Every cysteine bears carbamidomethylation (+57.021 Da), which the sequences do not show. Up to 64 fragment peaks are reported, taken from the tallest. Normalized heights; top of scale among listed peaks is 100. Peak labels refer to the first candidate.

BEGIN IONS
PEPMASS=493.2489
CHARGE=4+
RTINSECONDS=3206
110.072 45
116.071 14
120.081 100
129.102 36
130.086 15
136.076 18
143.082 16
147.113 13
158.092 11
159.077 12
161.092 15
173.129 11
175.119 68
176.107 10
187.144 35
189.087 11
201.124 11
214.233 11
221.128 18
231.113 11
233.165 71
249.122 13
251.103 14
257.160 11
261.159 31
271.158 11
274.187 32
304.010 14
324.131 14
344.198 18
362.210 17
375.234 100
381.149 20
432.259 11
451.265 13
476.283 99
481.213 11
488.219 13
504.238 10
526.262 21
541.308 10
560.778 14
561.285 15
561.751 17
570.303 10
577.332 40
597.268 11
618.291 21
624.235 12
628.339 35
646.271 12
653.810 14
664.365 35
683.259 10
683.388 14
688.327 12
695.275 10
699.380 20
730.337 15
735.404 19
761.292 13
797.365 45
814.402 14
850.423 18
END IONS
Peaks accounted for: y1 +R (175.119), y2 +V (274.187), y3 +T (375.234), y4 +T (476.283), y5 +T (577.332), y6 +S (664.365), y7 +A (735.404), y8 +N[Deamidated] (850.423), b2 +IF (261.159), b3 +T (362.210), b6 +LHA (683.388), b10^2+ (560.778), b11^2+ +N[Deamidated] (618.291), b12^2+ +A (653.810), y1-NH3 (158.092), y2-NH3 (257.160), b3-H2O (344.198), b13-H2O^2+ (688.327), a2 (233.165), int. AS (159.077), int. ST-CO (161.092), int. TV-CO (173.129), int. ST (189.087), int. TV (201.124), int. FT-CO (221.128), int. FT-H2O (231.113), int. FT (249.122), int. HAD (324.131), int. ADHG (381.149), immonium H (110.072), immonium F (120.081), b10^2+ isotope (561.285)
Candidate: IFTLHADHGQN[Deamidated]ASTTTVR
Assignment confidence: confident, 98%
Calculated monoisotopic mass: 1968.9654 Da; Error: +0.6 ppm; Explained intensity: 64%; Bonds covered: 11 of 17; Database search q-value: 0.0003; Protein: Citrate synthase (gltA, A0AAI8ML63); Position in protein: 232-249

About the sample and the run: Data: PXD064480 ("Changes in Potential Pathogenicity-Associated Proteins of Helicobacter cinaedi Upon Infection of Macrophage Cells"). The sample was obtained from Helicobacter cinaedi CCUG 18818 = ATCC BAA-847. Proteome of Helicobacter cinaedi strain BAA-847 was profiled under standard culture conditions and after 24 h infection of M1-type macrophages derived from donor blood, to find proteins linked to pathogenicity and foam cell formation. Conditions of this sample: strain: ATCC BAA-847. Enzymatic digestion was performed using trypsin. Mass spectrometer: Q Exactive HF.